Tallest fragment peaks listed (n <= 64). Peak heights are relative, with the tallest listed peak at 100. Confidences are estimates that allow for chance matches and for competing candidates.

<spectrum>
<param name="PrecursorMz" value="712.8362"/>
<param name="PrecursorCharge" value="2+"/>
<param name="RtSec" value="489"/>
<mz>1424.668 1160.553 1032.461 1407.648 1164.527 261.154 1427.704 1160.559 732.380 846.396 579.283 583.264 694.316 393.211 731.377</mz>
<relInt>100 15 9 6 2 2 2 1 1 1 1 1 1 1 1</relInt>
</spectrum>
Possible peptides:
1. TYKGEDENNINK [90%]
Error: -0.1 ppm
Cleavages seen: 5 of 11
From protein: Translocation and assembly module TamB C-terminal domain-containing protein (SAMN05444388_10262, A0A1M5IEC4)
Taxon: Flavobacterium johnsoniae
Measured neutral mass: 1423.658 Da
What each peak is:
ion	m/z
y2	261.154
b3	393.211
b5	579.283
b6	694.316
y6	731.377
y7	846.396
y9	1032.461
y10	1160.553
b10	1164.527
precursor	1424.668

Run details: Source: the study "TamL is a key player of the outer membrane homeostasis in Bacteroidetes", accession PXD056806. Sampled organism(s): Flavobacterium johnsoniae. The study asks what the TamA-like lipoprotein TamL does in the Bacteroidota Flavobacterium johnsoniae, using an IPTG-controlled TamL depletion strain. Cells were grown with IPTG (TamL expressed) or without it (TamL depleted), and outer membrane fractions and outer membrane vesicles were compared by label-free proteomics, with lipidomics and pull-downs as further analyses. Protease used: trypsin. The instrument in this experiment was timsTOF Pro.